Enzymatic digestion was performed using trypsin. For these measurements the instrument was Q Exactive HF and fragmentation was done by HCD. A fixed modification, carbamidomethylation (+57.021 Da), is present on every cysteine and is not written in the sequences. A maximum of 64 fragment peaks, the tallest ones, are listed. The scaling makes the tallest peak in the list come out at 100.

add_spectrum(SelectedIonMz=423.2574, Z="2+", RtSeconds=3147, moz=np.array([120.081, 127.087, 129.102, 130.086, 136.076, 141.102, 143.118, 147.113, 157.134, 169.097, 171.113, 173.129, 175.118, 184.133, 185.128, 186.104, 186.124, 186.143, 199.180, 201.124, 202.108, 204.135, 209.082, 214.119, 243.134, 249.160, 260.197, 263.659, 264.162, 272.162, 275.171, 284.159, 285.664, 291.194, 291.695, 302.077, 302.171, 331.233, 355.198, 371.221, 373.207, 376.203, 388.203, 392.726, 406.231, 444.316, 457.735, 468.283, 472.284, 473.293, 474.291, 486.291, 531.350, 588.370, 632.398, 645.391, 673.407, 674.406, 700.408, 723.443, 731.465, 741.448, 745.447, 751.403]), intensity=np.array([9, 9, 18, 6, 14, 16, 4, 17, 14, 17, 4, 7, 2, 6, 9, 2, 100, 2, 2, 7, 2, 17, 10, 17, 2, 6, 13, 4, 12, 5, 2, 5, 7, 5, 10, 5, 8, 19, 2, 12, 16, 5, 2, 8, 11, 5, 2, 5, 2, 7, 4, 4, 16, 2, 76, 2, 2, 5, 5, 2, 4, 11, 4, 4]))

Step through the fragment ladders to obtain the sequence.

In neutral form, the 2+ precursor at m/z 423.2574 has a mass of 844.500 Da.

From the C-terminus, the y series, with water plus one proton (19.018) as its origin:
y1 147.113: +128.095 = K
y2 260.197: +113.084 = L/I
y3 331.233: +71.036 = A
y4 444.316: +113.083 = L/I
y5 531.350: +87.034 = S
y6 632.398: +101.048 = T
y7 731.465: +99.067 = V
Remaining mass between the last y ion and MH+: 114.04 = N

Matched peptide: NVTSIALK. Calculated mass: 844.502 Da. The ladders do not distinguish L from I.

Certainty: 0.99
Assigned peaks: 129.102 = y1-H2O | 130.086 = y1-NH3 | 147.113 = y1 | 157.134 = IA-CO internal | 173.129 = VT-CO internal | 185.128 = IA internal | 186.124 = a2 | 201.124 = VT internal | 214.119 = b2 | 260.197 = y2 | 272.162 = SIA internal | 284.159 = TSI-H2O internal | 302.171 = TSI internal | 331.233 = y3 | 373.207 = TSIA internal | 444.316 = y4 | 531.350 = y5 | 632.398 = y6 | 731.465 = y7